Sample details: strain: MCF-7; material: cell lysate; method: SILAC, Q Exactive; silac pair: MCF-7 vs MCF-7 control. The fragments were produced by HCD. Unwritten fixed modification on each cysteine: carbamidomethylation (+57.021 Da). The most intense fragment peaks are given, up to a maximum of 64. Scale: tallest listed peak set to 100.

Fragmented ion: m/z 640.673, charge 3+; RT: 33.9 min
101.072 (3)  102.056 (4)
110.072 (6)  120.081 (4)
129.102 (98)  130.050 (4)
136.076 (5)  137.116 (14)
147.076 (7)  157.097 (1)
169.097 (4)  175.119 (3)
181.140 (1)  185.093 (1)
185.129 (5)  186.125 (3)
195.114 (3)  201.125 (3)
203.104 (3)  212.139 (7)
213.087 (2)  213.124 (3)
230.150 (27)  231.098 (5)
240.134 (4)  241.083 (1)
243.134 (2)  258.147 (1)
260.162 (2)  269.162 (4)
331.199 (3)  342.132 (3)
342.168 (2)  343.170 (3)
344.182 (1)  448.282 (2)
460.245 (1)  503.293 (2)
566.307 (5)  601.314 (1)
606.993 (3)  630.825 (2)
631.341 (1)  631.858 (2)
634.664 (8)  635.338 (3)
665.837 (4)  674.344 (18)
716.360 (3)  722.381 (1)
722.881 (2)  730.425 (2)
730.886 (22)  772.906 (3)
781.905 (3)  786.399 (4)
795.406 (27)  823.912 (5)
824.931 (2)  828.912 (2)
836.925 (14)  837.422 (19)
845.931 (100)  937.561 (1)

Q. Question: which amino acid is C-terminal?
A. Glutamine, written Q.

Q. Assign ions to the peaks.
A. 101.072 immonium Q | 102.056 immonium E | 130.050 y1-NH3 | 147.076 y1 | 157.097 b3-H2O++ | 201.125 int IS | 203.104 int TE-CO | 212.139 b2-H2O | 213.087 int TE-H2O | 213.124 b2-NH3 | 230.150 b2 | 231.098 int TE | 243.134 y2-NH3 | 260.162 y2 | 331.199 b3 | 344.182 int TEI | 460.245 b4 | 503.293 y4 | 566.307 y9++ | 630.825 y10++ | 634.664 precursor-H2O+++ | 665.837 y11-NH3++ | 674.344 y11++ | 730.425 y6 | 730.886 y12++ | 786.399 y13-H2O++ | 795.406 y13++ | 836.925 y14-H2O++ | 837.422 y14-NH3++ | 845.931 y14++

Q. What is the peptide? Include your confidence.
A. TKTEISEMNRNISRLQ 99%

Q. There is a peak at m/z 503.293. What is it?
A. At m/z 503.293: y4, corresponding to the last 4 residues (SRLQ), charge 1+.